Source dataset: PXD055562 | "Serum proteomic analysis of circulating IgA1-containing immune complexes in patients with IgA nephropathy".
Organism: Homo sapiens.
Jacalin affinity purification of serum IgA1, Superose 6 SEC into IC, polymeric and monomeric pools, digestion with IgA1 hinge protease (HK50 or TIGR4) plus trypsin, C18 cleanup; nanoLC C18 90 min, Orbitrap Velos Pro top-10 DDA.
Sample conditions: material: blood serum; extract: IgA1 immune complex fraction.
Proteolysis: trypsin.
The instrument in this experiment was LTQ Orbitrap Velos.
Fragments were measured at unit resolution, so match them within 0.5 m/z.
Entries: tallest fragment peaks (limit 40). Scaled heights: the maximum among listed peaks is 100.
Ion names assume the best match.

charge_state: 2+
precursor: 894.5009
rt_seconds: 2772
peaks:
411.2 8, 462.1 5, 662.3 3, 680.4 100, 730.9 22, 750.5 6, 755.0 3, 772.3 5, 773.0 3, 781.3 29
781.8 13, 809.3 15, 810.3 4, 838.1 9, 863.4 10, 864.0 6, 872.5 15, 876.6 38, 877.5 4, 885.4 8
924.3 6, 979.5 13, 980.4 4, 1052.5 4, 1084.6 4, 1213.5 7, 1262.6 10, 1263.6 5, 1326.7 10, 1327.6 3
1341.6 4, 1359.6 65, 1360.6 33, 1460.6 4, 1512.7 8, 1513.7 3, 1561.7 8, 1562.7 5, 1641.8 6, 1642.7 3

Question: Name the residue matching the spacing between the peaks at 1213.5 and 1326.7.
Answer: The distance between the peaks is 113.2, which fits the residue mass of leucine or isoleucine (L/I), 113.1.

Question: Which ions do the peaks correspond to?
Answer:
* 462.1 = y3
* 662.3 = y5
* 809.3 = y6
* 924.3 = y7
* 1052.5 = y8
* 1262.6 = y10
* 1359.6 = y11
* 680.4 = y11 2+
* 1460.6 = y12
* 730.9 = y12 2+
* 1561.7 = y13
* 781.3 = y13 2+
* 838.1 = y14 2+
* 979.5 = b9
* 1213.5 = b11
* 1326.7 = b12
* 1512.7 = b13
* 1641.8 = b14
* 1341.6 = y11-H2O
* 772.3 = y13-H2O 2+
* 411.2 = b4-H2O
* 885.4 = parent-H2O 2+
* 810.3 = y6 iso1
* 980.4 = b9 iso1
* 1263.6 = y10 iso1
* 1327.6 = b12 iso1
* 1360.6 = y11 iso1
* 1513.7 = b13 iso1
* 1562.7 = y13 iso1
* 1642.7 = b14 iso1

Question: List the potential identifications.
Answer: IITTPPLKDFSLWEK, almost certain, 99%

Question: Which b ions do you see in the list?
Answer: b9, b11, b12, b13 and b14.

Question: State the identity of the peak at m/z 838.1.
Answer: m/z 838.1 corresponds to y14 2+, i.e. the last 14 residues (ITTPPLKDFSLWEK), charge 2+.